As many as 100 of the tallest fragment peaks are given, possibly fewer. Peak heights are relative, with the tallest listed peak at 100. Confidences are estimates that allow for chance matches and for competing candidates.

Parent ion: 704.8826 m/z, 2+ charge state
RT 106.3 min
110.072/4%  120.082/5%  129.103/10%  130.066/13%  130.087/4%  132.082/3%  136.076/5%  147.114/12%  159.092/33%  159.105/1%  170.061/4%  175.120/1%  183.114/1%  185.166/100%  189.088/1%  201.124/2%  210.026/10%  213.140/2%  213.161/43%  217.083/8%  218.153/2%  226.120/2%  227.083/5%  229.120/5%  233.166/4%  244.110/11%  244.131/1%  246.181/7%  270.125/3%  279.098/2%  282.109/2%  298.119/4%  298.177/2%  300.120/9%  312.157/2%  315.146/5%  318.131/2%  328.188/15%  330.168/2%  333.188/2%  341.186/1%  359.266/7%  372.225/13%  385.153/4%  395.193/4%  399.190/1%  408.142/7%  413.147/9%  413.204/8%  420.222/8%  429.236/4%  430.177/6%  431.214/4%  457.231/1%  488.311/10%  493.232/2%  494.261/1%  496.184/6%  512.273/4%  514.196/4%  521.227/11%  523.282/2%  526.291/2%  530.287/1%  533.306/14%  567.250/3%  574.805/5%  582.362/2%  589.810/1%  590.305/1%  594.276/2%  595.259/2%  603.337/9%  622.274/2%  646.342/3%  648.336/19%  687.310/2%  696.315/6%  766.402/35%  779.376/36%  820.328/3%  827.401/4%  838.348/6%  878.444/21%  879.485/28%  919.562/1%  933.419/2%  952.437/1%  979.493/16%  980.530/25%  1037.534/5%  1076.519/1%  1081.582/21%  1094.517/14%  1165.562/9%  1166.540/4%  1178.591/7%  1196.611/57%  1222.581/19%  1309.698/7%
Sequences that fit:
1. VLDTTIYDEIVK (99%)
Modified residues: none | Formula: C64H105N13O22 | Calculated mass: 1407.7497 Da | Mass error: +0.7 ppm | Backbone bonds with an ion: 11 of 11 | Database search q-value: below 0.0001 | Neutral mass: 1407.751 Da
Peak annotations: y1 (147.114) | y2 (246.181) | y3 (359.266) | y4 (488.311) | y5 (603.337) | y6 (766.402) | y7 (879.485) | y8 (980.530) | y9 (1081.582) | y10 (1196.611) | y11 (1309.698) | b2 (213.161) | b3 (328.188) | b4 (429.236) | b5 (530.287) | y1-H2O (129.103) | y1-NH3 (130.087) | y10-H2O (1178.591) | y11-H2O 2+ (646.342) | b5-H2O (512.273) | a2 (185.166) | int(DT-CO) (189.088) | int(LD-CO) (201.124) | int(DT) (217.083) | int(LD) (229.120) | int(YD) (279.098) | int(DTT-H2O) (300.120) | int(LDT-H2O) (312.157) | int(DTT) (318.131) | int(LDT) (330.168) | int(YDE) (408.142) | int(LDTT) (431.214) | int(DEIV) (457.231) | int(TIYD) (493.232) | int(IYDE) (521.227) | Imm-Y (136.076)
Probably co-isolated: WGADTVMDLSTGR, 2+, precursor 704.83. Ions: y1 (175.120) | b2 (244.110) | b3 (315.146) | y3 (333.188) | y4 (420.222) | b4 (430.177) | y5 (533.306) | y6 (648.336) | y7 (779.376) | y8 (878.444) | y9 (979.493) | y10 (1094.517) | y11 (1165.562) | y12 (1222.581)

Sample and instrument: Proteolysis was carried out with trypsin. Instrument of acquisition: Q Exactive.